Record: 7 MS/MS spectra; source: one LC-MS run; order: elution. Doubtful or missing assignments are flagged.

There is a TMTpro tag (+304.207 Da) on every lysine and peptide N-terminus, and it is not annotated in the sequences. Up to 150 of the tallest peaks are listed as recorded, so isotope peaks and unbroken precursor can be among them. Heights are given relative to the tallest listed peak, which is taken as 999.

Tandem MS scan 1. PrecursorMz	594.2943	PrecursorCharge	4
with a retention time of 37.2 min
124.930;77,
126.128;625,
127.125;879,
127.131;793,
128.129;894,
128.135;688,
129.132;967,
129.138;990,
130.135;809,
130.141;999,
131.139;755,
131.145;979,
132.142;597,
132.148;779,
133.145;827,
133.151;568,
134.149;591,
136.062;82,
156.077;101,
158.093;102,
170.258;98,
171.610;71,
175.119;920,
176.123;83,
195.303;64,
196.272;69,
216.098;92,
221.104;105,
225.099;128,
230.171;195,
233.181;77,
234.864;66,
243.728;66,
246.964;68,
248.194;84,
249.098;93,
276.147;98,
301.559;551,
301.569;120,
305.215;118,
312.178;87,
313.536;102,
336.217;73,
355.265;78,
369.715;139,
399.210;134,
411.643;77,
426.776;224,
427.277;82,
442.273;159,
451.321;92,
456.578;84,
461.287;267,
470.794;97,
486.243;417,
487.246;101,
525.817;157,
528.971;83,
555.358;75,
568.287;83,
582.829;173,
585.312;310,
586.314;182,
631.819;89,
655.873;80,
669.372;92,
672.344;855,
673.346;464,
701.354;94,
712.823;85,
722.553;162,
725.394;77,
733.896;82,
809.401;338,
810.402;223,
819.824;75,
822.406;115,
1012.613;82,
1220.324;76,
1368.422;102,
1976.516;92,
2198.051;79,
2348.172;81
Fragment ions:
130.141 → reporter ion
129.138 → reporter ion
131.145 → reporter ion
129.132 → reporter ion
175.119 → y1
128.129 → reporter ion
127.125 → reporter ion
672.344 → y6
133.145 → reporter ion
130.135 → reporter ion
127.131 → reporter ion
132.148 → reporter ion
131.139 → reporter ion
128.135 → reporter ion
126.128 → reporter ion
132.142 → reporter ion
134.149 → reporter ion
133.151 → reporter ion
673.346 → y6 isotope
486.243 → y4
809.401 → y7
585.312 → y5
461.287 → b3-H3PO4²⁺
426.776 → b2²⁺
810.402 → y7 isotope
586.314 → y5 isotope
582.829 → b5-H3PO4²⁺
399.210 → y3
225.099 → int HS
305.215 → tag ion
158.093 → y1-NH3
487.246 → y4 isotope
216.098 → int SQ
631.819 → b5²⁺
312.178 → y2
176.123 → y1 isotope
568.287 → y5-NH3
733.896 → b8-H3PO4²⁺
427.277 → b2²⁺ isotope
Best match: KDS[Phospho]QN[Deamidated]SSQHSVSSHR via the M+1 peak [toss-up, 50%]; KDS[Phospho]Q[Deamidated]NSSQHSVSSHR via the M+1 peak [toss-up, 40%]
Source protein: Membrane-associated guanylate kinase, WW and PDZ domain-containing protein 1 (Magi1, Q6RHR9)
Position in protein: 731-745
Precursor neutral mass: 2373.148 Da (M+1 peak)

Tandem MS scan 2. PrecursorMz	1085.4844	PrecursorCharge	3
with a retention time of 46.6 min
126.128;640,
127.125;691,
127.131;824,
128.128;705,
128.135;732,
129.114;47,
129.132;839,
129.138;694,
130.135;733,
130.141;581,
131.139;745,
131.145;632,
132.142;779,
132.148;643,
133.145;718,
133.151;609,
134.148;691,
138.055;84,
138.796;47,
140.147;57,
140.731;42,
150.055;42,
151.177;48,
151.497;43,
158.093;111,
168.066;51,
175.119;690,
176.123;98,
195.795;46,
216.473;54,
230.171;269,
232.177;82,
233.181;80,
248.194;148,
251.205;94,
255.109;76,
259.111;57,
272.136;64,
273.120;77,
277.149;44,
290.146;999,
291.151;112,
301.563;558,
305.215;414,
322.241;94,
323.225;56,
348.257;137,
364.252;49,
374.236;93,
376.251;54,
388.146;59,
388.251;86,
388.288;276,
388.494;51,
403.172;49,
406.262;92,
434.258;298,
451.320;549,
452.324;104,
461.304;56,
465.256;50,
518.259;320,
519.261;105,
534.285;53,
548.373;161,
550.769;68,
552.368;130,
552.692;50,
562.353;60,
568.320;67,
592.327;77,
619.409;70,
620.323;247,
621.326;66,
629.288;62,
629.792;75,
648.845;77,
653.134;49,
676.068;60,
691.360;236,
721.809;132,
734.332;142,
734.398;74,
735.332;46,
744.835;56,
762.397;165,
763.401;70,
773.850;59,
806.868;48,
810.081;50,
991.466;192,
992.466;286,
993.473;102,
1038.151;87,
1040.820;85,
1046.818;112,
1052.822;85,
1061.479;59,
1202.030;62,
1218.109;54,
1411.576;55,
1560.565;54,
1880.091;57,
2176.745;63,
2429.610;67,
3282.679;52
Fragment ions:
290.146 → y2
129.132 → reporter ion
127.131 → reporter ion
132.142 → reporter ion
131.139 → reporter ion
130.135 → reporter ion
128.135 → reporter ion
133.145 → reporter ion
128.128 → reporter ion
129.138 → reporter ion
134.148 → reporter ion
127.125 → reporter ion
175.119 → y1
132.148 → reporter ion
126.128 → reporter ion
131.145 → reporter ion
133.151 → reporter ion
130.141 → reporter ion
305.215 → tag ion
518.259 → y4
434.258 → b1
992.466 → b8 isotope
620.323 → b3
691.360 → b4
991.466 → b8
762.397 → b5
734.332 → y6
291.151 → y2 isotope
158.093 → y1-NH3
519.261 → y4 isotope
993.473 → b8 2nd isotope
176.123 → y1 isotope
406.262 → a1
273.120 → y2-NH3
592.327 → a3
629.792 → b10²⁺ isotope
734.398 → a5
763.401 → b5 isotope
621.326 → b3 isotope
272.136 → y2-H2O
629.288 → b10²⁺
388.146 → y3-NH3
129.114 → imm(R)
735.332 → y6 isotope
Best match: EGEAAGGDHETESTS[Phospho]DKETDIDDR via the M+2 peak [long shot, 30%]; EGEAAGGDHET[Phospho]ESTSDKETDIDDR via the M+2 peak [long shot, 20%]; EGEAAGGDHETES[Phospho]TSDKETDIDDR via the M+2 peak [long shot, 20%]; EGEAAGGDHETEST[Phospho]SDKETDIDDR via the M+2 peak [long shot, 15%]
Localization is not certain.
Source protein: Phosphatidate cytidylyltransferase 1 (Cds1, P98191)
Position in protein: 23-46
Precursor neutral mass: 3253.431 Da (M+2 peak)

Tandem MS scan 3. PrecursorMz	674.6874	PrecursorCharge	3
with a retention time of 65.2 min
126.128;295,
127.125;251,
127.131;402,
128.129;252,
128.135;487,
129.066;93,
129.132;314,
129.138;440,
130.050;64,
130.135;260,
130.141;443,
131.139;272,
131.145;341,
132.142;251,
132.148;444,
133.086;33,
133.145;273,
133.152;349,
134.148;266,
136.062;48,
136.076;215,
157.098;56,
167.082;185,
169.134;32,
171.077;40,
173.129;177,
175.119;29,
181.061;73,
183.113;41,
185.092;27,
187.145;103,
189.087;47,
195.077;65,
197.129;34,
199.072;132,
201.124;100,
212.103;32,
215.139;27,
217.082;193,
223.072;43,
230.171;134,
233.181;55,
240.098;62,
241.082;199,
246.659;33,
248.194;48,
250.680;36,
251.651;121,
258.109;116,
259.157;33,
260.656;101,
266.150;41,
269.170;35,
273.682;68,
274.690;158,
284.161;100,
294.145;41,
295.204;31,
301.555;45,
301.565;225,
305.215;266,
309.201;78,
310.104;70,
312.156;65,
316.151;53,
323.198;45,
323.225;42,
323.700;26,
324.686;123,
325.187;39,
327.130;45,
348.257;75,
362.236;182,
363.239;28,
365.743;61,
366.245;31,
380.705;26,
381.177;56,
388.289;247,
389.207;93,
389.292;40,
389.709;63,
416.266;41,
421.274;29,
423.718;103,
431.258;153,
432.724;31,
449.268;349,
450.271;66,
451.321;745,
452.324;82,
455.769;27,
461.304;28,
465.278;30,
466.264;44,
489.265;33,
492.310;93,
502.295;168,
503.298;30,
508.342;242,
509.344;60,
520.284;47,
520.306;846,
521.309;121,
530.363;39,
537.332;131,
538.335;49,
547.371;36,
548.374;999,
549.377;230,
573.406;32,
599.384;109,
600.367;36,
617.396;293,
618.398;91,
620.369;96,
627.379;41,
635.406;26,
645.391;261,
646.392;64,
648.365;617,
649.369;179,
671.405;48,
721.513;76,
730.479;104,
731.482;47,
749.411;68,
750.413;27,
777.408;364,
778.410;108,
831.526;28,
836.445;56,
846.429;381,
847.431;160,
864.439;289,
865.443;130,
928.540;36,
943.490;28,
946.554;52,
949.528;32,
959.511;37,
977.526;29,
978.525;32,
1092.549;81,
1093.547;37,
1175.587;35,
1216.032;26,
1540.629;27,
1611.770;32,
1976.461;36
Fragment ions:
548.374 → y2
520.306 → b3
451.321 → y1
648.365 → b4
128.135 → reporter ion
132.148 → reporter ion
130.141 → reporter ion
129.138 → reporter ion
127.131 → reporter ion
846.429 → b6-H2O
777.408 → b5
133.152 → reporter ion
449.268 → b2
131.145 → reporter ion
129.132 → reporter ion
126.128 → reporter ion
617.396 → y3-H3PO4
864.439 → b6
133.145 → reporter ion
131.139 → reporter ion
134.148 → reporter ion
305.215 → tag ion
130.135 → reporter ion
128.129 → reporter ion
127.125 → reporter ion
132.142 → reporter ion
549.377 → y2 isotope
217.082 → int ES
362.236 → b1
649.369 → b4 isotope
173.129 → int SL-CO
502.295 → b3-H2O
847.431 → b6-H2O isotope
274.690 → y2²⁺
431.258 → b2-H2O
199.072 → int ES-H2O
865.443 → b6 isotope
521.309 → b3 isotope
258.109 → int QE
778.410 → b5 isotope
730.479 → y4-H3PO4
187.145 → int TI-CO
201.124 → int SL
620.369 → a4
492.310 → a3
618.398 → y3-H3PO4 isotope
452.324 → y1 isotope
1092.549 → b8
309.201 → y3-H3PO4²⁺
749.411 → a5
450.271 → b2 isotope
240.098 → int QE-H2O
365.743 → y4-H3PO4²⁺
836.445 → a6
316.151 → int SLD
946.554 → y6-H3PO4
731.482 → y4-H3PO4 isotope
189.087 → int ES-CO
183.113 → int SL-H2O
416.266 → y5-H3PO4²⁺
530.363 → y2-H2O
1093.547 → b8 isotope
959.511 → b7-H2O
1175.587 → b9-H2O
197.129 → int TI-H2O
978.525 → b7 isotope
949.528 → a7
366.245 → y4-H3PO4²⁺ isotope
503.298 → b3-H2O isotope
421.274 → a2
977.526 → b7
363.239 → b1 isotope
831.526 → y5-H3PO4
215.139 → int TI
750.413 → a5 isotope
Best match: GSAQESLDTIS[Phospho]PK via the M+1 peak [near certain, 99%]
Source protein: Microtubule-associated protein 2 (Map2, P20357)
Position in protein: 598-610
Precursor neutral mass: 2021.040 Da (M+1 peak)

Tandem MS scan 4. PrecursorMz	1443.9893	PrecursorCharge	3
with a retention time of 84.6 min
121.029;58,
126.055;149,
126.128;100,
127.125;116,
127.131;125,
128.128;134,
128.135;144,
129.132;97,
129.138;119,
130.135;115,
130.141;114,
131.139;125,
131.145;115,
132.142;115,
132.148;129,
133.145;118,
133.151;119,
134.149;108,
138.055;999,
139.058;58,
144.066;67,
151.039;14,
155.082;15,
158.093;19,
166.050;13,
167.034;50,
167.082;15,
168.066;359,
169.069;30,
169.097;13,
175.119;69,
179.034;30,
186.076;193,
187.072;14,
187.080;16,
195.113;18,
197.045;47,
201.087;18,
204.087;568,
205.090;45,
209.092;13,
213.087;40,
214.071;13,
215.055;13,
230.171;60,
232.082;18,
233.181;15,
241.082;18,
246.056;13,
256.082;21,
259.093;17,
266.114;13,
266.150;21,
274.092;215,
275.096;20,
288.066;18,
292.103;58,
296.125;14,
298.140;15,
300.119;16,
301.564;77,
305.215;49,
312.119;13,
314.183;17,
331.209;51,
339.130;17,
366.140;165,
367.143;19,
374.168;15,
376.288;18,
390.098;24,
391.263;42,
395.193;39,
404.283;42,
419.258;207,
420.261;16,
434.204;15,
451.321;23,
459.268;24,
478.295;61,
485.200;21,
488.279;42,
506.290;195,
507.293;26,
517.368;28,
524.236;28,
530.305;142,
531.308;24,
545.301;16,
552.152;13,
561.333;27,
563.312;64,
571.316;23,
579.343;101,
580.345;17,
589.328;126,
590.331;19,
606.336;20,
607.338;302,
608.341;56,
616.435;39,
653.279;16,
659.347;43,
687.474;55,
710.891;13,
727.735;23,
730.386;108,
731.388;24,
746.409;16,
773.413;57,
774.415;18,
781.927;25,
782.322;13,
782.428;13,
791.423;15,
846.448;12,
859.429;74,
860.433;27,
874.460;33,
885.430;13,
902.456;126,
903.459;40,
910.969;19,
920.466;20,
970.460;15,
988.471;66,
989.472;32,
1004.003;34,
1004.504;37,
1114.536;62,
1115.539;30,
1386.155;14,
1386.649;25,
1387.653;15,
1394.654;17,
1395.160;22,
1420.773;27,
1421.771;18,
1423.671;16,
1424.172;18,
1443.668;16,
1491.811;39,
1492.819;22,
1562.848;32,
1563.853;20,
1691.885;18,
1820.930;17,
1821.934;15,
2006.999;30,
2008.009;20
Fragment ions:
607.338 → b3
419.258 → b1
506.290 → b2
128.135 → reporter ion
530.305 → y5
128.128 → reporter ion
132.148 → reporter ion
902.456 → b6-H2O
589.328 → b3-H2O
131.139 → reporter ion
127.131 → reporter ion
133.151 → reporter ion
129.138 → reporter ion
133.145 → reporter ion
127.125 → reporter ion
132.142 → reporter ion
131.145 → reporter ion
130.135 → reporter ion
130.141 → reporter ion
134.149 → reporter ion
730.386 → y7
579.343 → a3
126.128 → reporter ion
129.132 → reporter ion
859.429 → y8
175.119 → y1
988.471 → y9
1114.536 → b8-H2O
478.295 → a2
773.413 → b5-H2O
608.341 → b3 isotope
331.209 → y3
305.215 → tag ion
659.347 → y6
488.279 → b2-H2O
391.263 → a1
903.459 → b6-H2O isotope
395.193 → int PPAE
1491.811 → y11
1004.504 → y16²⁺ isotope
1004.003 → y16²⁺
989.472 → y9 isotope
1562.848 → y12
2006.999 → y16
1115.539 → b8-H2O isotope
524.236 → int PPAEE
1420.773 → y10
860.433 → y8 isotope
507.293 → b2 isotope
1386.649 → y23-NH3²⁺ isotope
781.927 → y12²⁺
531.308 → y5 isotope
459.268 → y4
731.388 → y7 isotope
1492.819 → y11 isotope
1395.160 → y23²⁺ isotope
266.150 → int PPA
2008.009 → y16 isotope
920.466 → b6
1563.853 → y12 isotope
158.093 → y1-NH3
590.331 → b3-H2O isotope
910.969 → y14²⁺
1691.885 → y13
1421.771 → y10 isotope
774.415 → b5-H2O isotope
314.183 → y3-NH3
1820.930 → y14
1394.654 → y23²⁺
580.345 → a3 isotope
653.279 → int PPAEEE
420.261 → b1 isotope
746.409 → y11²⁺
791.423 → b5
970.460 → y9-H2O
1821.934 → y14 isotope
298.140 → int PAE
1386.155 → y23-NH3²⁺
710.891 → y10²⁺
782.428 → y12²⁺ isotope
846.448 → y13²⁺
Best match: NSTPSEPDS[Phospho]GQGPPAEEEEGEEEAAKEEAEAQGVR via the M+1 peak [very likely, 85%]; NSTPS[Phospho]EPDSGQGPPAEEEEGEEEAAKEEAEAQGVR via the M+1 peak [long shot, 10%]
Localization is not certain.
Source protein: Hepatoma-derived growth factor (Hdgf, P51859)
Position in protein: 198-232
Precursor neutral mass: 4328.946 Da (M+1 peak)

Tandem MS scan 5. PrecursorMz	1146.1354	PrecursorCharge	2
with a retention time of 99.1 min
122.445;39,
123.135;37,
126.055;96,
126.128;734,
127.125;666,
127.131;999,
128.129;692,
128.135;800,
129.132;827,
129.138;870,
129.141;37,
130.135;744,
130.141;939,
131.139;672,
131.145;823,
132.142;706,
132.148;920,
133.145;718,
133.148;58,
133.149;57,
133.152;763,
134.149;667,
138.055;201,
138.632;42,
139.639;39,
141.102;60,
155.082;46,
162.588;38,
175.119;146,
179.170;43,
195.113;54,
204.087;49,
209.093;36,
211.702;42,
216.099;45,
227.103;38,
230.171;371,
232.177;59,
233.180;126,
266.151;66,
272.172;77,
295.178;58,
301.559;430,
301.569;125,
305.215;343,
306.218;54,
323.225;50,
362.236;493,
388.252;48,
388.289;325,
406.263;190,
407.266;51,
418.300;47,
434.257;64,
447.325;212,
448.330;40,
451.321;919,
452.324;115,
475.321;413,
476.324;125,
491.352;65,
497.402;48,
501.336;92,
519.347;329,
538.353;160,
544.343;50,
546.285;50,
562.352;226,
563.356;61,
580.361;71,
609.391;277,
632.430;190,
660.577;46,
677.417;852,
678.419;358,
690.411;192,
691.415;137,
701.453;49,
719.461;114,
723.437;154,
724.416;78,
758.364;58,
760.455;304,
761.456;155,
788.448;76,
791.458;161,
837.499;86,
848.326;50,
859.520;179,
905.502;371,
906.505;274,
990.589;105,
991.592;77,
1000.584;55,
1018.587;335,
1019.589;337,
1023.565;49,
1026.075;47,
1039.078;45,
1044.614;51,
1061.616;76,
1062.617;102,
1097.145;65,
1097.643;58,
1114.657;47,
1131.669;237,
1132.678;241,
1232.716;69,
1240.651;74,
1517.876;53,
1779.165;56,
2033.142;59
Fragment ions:
127.131 → reporter ion
130.141 → reporter ion
132.148 → reporter ion
451.321 → y1
129.138 → reporter ion
677.417 → y3
129.132 → reporter ion
131.145 → reporter ion
128.135 → reporter ion
133.152 → reporter ion
130.135 → reporter ion
126.128 → reporter ion
133.145 → reporter ion
132.142 → reporter ion
128.129 → reporter ion
131.139 → reporter ion
134.149 → reporter ion
127.125 → reporter ion
362.236 → b1
475.321 → b2
905.502 → b6
678.419 → y3 isotope
305.215 → tag ion
1019.589 → b7 isotope
1018.587 → b7
760.455 → y4-H3PO4
906.505 → b6 isotope
1132.678 → b8 isotope
1131.669 → b8
562.352 → b3
447.325 → a2
690.411 → b4
859.520 → y5-H3PO4
791.458 → b5
761.456 → y4-H3PO4 isotope
691.415 → b4 isotope
476.324 → b2 isotope
452.324 → y1 isotope
990.589 → a7
1062.617 → y7-H3PO4 isotope
991.592 → a7 isotope
1061.616 → y7-H3PO4
580.361 → y2
1232.716 → b9
563.356 → b3 isotope
133.148 → reporter ion
133.149 → reporter ion
1000.584 → b7-H2O
306.218 → tag ion isotope
544.343 → b3-H2O
216.099 → int SQ
448.330 → a2 isotope
227.103 → int PE
129.141 → reporter ion
209.093 → int PE-H2O
Best match: GISQTNLITTVT[Phospho]PEK via the M+1 peak [near certain, 98%]
Precursor neutral mass: 2290.256 Da (M+1 peak)

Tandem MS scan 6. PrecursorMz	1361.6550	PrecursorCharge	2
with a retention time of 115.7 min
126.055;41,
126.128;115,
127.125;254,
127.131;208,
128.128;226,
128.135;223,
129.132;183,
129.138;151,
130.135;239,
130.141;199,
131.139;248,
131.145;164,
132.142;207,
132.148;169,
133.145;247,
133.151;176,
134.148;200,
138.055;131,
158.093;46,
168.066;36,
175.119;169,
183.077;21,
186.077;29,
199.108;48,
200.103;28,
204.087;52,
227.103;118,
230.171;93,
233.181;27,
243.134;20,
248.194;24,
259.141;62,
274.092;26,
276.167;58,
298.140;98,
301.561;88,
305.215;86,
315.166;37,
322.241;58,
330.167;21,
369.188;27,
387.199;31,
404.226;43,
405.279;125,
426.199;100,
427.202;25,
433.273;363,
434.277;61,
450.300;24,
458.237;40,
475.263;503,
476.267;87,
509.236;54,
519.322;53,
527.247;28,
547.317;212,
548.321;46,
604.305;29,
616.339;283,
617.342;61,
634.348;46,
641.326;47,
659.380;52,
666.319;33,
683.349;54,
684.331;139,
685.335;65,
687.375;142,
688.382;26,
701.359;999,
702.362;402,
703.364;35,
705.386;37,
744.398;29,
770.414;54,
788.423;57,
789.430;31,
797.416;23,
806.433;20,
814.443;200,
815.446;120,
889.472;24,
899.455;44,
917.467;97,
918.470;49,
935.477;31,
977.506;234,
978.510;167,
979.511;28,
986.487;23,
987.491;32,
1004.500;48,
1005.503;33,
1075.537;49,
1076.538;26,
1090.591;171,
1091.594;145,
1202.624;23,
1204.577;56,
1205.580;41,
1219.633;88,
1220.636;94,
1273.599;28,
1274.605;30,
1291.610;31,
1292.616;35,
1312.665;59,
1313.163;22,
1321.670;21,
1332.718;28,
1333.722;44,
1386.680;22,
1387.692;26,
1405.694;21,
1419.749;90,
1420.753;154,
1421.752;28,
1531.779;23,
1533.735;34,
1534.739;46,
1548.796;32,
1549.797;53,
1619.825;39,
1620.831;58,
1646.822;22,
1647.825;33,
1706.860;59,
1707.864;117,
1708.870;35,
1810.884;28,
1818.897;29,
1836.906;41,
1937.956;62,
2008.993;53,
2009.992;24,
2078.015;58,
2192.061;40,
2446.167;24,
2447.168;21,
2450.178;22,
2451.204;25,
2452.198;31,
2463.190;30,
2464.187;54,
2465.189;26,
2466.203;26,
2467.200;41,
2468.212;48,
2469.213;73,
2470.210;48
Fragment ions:
701.359 → y6
475.263 → y4
702.362 → y6 isotope
433.273 → b1
616.339 → b3-H2O
127.125 → reporter ion
131.139 → reporter ion
133.145 → reporter ion
130.135 → reporter ion
977.506 → y8
128.128 → reporter ion
128.135 → reporter ion
547.317 → b2
127.131 → reporter ion
132.142 → reporter ion
814.443 → y7
134.148 → reporter ion
130.141 → reporter ion
129.132 → reporter ion
133.151 → reporter ion
1090.591 → y9
175.119 → y1
132.148 → reporter ion
978.510 → y8 isotope
131.145 → reporter ion
1420.753 → y12 isotope
129.138 → reporter ion
1091.594 → y9 isotope
687.375 → b4-H2O
684.331 → y6-NH3
405.279 → a1
815.446 → y7 isotope
227.103 → int PE
1707.864 → y15 isotope
126.128 → reporter ion
426.199 → int PEAQ
298.140 → int PEA
917.467 → b6-H3PO4
1220.636 → y10 isotope
1419.749 → y12
1219.633 → y10
476.267 → y4 isotope
305.215 → tag ion
685.335 → y6-NH3 isotope
259.141 → y2-NH3
434.277 → b1 isotope
617.342 → b3-H2O isotope
1706.860 → y15
276.167 → y2
1620.831 → y14 isotope
788.423 → b5-H3PO4
1204.577 → b9-H3PO4
683.349 → y6-H2O
519.322 → a2
1549.797 → y13 isotope
1075.537 → b8-H3PO4
918.470 → b6-H3PO4 isotope
199.108 → int PE-CO
1004.500 → b7-H3PO4
158.093 → y1-NH3
548.321 → b2 isotope
1534.739 → b12-H3PO4 isotope
634.348 → b3
1333.722 → y11 isotope
404.226 → y3
1205.580 → b9-H3PO4 isotope
458.237 → y4-NH3
1619.825 → y14
705.386 → b4
703.364 → y6 2nd isotope
1292.616 → b10-H3PO4 isotope
1708.870 → y15 2nd isotope
1533.735 → b12-H3PO4
1005.503 → b7-H3PO4 isotope
1647.825 → b13-H3PO4 isotope
1548.796 → y13
387.199 → y3-NH3
789.430 → b5-H3PO4 isotope
1291.610 → b10-H3PO4
604.305 → y5
1332.718 → y11
979.511 → y8 2nd isotope
527.247 → int PEAQT
200.103 → int AQ
1421.752 → y12 2nd isotope
688.382 → b4-H2O isotope
1076.538 → b8-H3PO4 isotope
427.202 → int PEAQ isotope
1531.779 → y13-NH3
797.416 → y7-NH3
1646.822 → b13-H3PO4
330.167 → int ESI
243.134 → int IE
Best match: QNSAT[Phospho]ESAESIEIYIPEAQTR via the M+1 peak [likely, 80%]; QNSATES[Phospho]AESIEIYIPEAQTR via the M+1 peak [long shot, 20%]
Localization is not certain.
Source protein: Disks large-associated protein 1 (Dlgap1, Q9D415)
Position in protein: 971-991
Precursor neutral mass: 2721.295 Da (M+1 peak)

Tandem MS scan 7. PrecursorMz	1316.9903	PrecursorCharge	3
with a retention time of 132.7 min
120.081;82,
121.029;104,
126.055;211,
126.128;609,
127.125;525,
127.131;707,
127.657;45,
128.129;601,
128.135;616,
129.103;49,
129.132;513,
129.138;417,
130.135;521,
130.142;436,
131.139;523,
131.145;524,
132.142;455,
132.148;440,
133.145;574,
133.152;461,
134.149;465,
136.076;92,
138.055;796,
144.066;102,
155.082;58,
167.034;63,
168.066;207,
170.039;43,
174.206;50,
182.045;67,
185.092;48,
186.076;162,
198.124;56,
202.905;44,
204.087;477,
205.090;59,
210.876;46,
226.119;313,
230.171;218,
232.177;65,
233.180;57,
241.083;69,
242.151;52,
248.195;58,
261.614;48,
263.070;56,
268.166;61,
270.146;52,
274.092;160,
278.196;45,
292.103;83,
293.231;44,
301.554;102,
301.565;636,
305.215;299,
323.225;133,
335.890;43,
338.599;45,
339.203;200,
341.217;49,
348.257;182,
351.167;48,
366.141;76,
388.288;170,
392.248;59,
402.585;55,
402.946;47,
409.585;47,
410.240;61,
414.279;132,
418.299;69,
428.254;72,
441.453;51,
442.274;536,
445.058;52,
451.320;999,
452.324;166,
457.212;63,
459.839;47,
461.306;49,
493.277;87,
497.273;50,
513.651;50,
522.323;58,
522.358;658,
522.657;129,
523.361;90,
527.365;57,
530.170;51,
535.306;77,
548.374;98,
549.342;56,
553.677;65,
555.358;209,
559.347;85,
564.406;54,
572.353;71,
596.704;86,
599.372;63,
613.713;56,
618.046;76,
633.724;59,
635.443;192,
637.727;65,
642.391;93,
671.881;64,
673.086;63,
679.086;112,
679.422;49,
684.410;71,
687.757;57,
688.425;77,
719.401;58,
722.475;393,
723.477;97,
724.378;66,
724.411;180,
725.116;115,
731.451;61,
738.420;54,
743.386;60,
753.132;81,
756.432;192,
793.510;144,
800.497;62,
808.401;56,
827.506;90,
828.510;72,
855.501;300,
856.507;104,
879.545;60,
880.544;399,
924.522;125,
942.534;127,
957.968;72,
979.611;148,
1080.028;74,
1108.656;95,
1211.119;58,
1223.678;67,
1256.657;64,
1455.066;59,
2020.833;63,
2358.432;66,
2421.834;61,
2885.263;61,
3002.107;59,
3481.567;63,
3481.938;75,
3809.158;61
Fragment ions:
451.320 → y1
127.131 → reporter ion
522.358 → y2
128.135 → reporter ion
126.128 → reporter ion
128.129 → reporter ion
133.145 → reporter ion
442.274 → b1
127.125 → reporter ion
131.145 → reporter ion
131.139 → reporter ion
130.135 → reporter ion
129.132 → reporter ion
134.149 → reporter ion
133.152 → reporter ion
132.142 → reporter ion
132.148 → reporter ion
130.142 → reporter ion
129.138 → reporter ion
880.544 → y6
722.475 → y4
855.501 → b5
305.215 → tag ion
555.358 → b2
339.203 → int PQL
756.432 → b4
635.443 → y3
452.324 → y1 isotope
979.611 → y7
793.510 → y5
414.279 → a1
942.534 → b6
924.522 → b6-H2O
856.507 → b5 isotope
723.477 → y4 isotope
1108.656 → y8
642.391 → b3
523.361 → y2 isotope
827.506 → a5
428.254 → b5²⁺
828.510 → a5 isotope
1223.678 → y9
1256.657 → b10-H2O
410.240 → int PQLA
743.386 → b12-NH3²⁺
527.365 → a2
738.420 → b4-H2O
Best match: HLSNVSSTGSIDM[Oxidation]VDS[Phospho]PQLATLADEVSASLAK via the M+1 peak [toss-up, 55%]; HLSNVSS[Phospho]TGSIDM[Oxidation]VDSPQ[Deamidated]LATLADEVSASLAK [long shot, 15%]; HLSNVSSTGSIDM[Oxidation]VDSPQLAT[Phospho]LADEVSASLAK via the M+1 peak [long shot, 10%]; anything else [long shot, 20%]
Precursor neutral mass: 3947.949 Da (M+1 peak)

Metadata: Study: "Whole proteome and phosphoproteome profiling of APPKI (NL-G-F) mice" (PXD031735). Sampled organism(s): Mus musculus. Experimental condition: material: brain. Protein cleavage by trypsin. The fragmentation method was HCD, and the measurements were made on Q Exactive HF.